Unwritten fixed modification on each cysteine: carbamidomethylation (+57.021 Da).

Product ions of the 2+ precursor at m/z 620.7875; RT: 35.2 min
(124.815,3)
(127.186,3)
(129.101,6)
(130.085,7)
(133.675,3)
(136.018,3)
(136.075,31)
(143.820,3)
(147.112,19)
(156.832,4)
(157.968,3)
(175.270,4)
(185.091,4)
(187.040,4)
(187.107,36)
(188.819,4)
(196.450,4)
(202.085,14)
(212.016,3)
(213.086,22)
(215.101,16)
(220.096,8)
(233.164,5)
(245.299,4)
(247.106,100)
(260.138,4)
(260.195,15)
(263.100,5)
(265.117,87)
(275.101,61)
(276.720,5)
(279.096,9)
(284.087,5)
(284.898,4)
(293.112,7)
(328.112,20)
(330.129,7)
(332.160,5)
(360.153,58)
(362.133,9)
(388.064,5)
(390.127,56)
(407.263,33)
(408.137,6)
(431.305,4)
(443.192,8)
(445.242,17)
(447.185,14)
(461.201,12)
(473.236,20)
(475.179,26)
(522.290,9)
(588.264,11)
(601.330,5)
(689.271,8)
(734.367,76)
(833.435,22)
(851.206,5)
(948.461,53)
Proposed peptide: EYDVDPDFIK
Confidence: near certain
Chemical formula: C57H81N11O20; Intensity explained: 71%; Backbone bonds with an ion: 7 of 9; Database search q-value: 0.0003; Protein's organism: Flavobacterium johnsoniae; Precursor neutral mass: 1239.560 Da
Peak assignments:
(124.815,3) <?>
(127.186,3) <?>
(129.101,6) <y1-H2O>
(130.085,7) <y1-NH3>
(133.675,3) <?>
(136.018,3) <?>
(136.075,31) <imm Y>
(143.820,3) <?>
(147.112,19) <y1>
(156.832,4) <?>
(157.968,3) <?>
(175.270,4) <?>
(185.091,4) <DP-CO internal>
(187.040,4) <?>
(187.107,36) <DV-CO internal>
(188.819,4) <?>
(196.450,4) <?>
(202.085,14) <?>
(212.016,3) <?>
(213.086,22) <DP internal>
(215.101,16) <DV internal>
(220.096,8) <?>
(233.164,5) <?>
(245.299,4) <?>
(247.106,100) <?>
(260.138,4) <?>
(260.195,15) <y2>
(263.100,5) <DF internal>
(265.117,87) <a2>
(275.101,61) <b2-H2O>
(276.720,5) <?>
(279.096,9) <YD internal>
(284.087,5) <?>
(284.898,4) <?>
(293.112,7) <b2>
(328.112,20) <DPD internal>
(330.129,7) <DVD internal>
(332.160,5) <?>
(360.153,58) <PDF internal>
(362.133,9) <?>
(388.064,5) <?>
(390.127,56) <b3-H2O>
(407.263,33) <y3>
(408.137,6) <b3>
(431.305,4) <?>
(443.192,8) <?>
(445.242,17) <?>
(447.185,14) <?>
(461.201,12) <?>
(473.236,20) <PDFI internal>
(475.179,26) <DPDF internal>
(522.290,9) <y4>
(588.264,11) <?>
(601.330,5) <y5-H2O>
(689.271,8) <?>
(734.367,76) <y6>
(833.435,22) <y7>
(851.206,5) <?>
(948.461,53) <y8>

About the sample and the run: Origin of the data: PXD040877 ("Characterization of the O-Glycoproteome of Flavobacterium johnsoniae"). Material from Flavobacterium johnsoniae UW101 was analysed. Digest: trypsin. Which instrument? Orbitrap Fusion Lumos.